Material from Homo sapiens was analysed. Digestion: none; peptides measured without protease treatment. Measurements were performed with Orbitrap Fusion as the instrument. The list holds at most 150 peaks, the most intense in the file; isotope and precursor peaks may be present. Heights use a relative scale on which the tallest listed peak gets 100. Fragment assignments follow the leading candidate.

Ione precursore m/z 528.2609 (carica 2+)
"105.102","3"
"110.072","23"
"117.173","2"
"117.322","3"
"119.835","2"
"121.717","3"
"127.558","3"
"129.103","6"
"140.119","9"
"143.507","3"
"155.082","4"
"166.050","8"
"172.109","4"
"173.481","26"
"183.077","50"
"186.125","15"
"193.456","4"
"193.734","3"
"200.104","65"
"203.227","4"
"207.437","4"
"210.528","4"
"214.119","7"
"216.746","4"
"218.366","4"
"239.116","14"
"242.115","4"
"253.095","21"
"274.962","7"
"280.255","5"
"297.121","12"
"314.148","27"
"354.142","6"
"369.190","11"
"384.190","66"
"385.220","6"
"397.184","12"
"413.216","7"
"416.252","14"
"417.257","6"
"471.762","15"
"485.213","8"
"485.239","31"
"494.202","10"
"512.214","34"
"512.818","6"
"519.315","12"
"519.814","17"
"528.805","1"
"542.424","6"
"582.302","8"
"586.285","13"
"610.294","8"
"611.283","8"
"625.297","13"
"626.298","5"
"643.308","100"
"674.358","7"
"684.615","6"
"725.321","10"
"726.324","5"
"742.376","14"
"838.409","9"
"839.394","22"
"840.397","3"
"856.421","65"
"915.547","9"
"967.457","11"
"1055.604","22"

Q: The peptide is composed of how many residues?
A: It contains 10 residues.

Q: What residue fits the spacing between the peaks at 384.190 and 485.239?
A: For a gap of 101.049, the match is threonine (T), with residue mass 101.048.

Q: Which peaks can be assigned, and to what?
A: immonium H 110.072, a2 172.109, b2-NH3 183.077, int. NV-CO 186.125, b2 200.104, int. NV 214.119, int. TH 239.116, int. HD 253.095, b3-NH3 297.121, b3 314.148, int. THD 354.142, y3 384.190, a4 385.220, int. GTTH 397.184, b4 413.216, y4 485.239, y5 586.285, y6-H2O 625.297, y6-H2O 13C 626.298, y6 643.308, y7 742.376, y8-H2O 838.409, y8-NH3 839.394, y8-NH3 13C 840.397, y8 856.421, y9-NH3 967.457

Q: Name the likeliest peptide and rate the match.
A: AQNVGTTHDL
Conf.: 99%

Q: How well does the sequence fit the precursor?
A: Computed m/z 528.2594, giving +2.8 ppm error.

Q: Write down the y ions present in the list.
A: y3, y4, y5, y6, y7 and y8.